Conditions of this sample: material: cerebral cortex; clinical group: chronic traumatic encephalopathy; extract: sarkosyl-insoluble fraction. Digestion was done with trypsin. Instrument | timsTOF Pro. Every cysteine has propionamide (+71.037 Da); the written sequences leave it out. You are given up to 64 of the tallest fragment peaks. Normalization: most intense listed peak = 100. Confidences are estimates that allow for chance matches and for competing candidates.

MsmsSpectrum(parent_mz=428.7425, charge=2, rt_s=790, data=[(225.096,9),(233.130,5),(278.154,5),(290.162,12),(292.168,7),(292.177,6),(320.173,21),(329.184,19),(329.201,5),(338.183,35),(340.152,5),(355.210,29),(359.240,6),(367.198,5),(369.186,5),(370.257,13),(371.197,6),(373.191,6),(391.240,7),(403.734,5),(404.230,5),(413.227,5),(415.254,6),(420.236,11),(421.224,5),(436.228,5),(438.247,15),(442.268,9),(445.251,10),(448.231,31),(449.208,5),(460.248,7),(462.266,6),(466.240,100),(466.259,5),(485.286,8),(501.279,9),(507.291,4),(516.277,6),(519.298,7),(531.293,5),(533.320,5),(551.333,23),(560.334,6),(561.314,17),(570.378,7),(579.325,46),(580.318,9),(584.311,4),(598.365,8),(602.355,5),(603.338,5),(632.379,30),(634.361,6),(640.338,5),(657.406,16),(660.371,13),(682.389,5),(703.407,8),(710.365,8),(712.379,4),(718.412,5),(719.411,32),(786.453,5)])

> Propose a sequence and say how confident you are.
- HSIQIMK, 99%

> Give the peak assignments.
225.096 -> b2, 278.154 -> y2, 290.162 -> b5^2+, 320.173 -> b3-H2O, 329.184 -> int SIQ, 338.183 -> b3, 373.191 -> int QIM, 391.240 -> y3, 438.247 -> a4, 442.268 -> int SIQI, 448.231 -> b4-H2O, 449.208 -> b4-NH3, 466.240 -> b4, 519.298 -> y4, 551.333 -> a5, 561.314 -> b5-H2O, 579.325 -> b5, 632.379 -> y5, 710.365 -> b6, 719.411 -> y6

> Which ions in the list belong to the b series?
b2, b3, b4, b5 and b6.

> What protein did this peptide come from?
Large ribosomal subunit protein eL20 (RPL18A, Q02543), residues 122 to 128.

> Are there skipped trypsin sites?
None.